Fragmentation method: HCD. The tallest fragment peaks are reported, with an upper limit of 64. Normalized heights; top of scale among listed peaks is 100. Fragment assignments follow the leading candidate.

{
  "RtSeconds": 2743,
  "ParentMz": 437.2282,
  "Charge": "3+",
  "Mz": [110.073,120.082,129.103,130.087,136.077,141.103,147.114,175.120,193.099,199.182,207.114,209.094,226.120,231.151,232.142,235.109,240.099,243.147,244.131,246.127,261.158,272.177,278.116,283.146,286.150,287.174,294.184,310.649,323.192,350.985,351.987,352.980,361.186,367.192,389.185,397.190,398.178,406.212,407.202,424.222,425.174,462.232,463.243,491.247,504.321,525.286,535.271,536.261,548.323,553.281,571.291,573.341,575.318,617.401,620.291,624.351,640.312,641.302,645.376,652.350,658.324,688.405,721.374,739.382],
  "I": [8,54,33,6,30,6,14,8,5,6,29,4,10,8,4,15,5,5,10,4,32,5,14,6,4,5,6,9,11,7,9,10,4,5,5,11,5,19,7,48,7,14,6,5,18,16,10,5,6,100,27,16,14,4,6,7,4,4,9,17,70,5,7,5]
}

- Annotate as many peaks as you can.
  147.114 → y1
261.158 → y2
424.222 → y3
571.291 → y4
286.150 → y4++
658.324 → y5
406.212 → b4
553.281 → b5
652.350 → b6
739.382 → b7
129.103 → y1-H2O
130.087 → y1-NH3
243.147 → y2-H2O
244.131 → y2-NH3
640.312 → y5-H2O
641.302 → y5-NH3
389.185 → b4-NH3
535.271 → b5-H2O
721.374 → b7-H2O
361.186 → b7-H2O++
525.286 → a5
624.351 → a6
207.114 → SF-CO internal
235.109 → SF internal
278.116 → YN internal
120.082 → imm(F)
136.077 → imm(Y)

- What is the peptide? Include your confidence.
  1. KGYGFVSFYNK	99%

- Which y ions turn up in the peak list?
  y1, y2, y3, y4 and y5.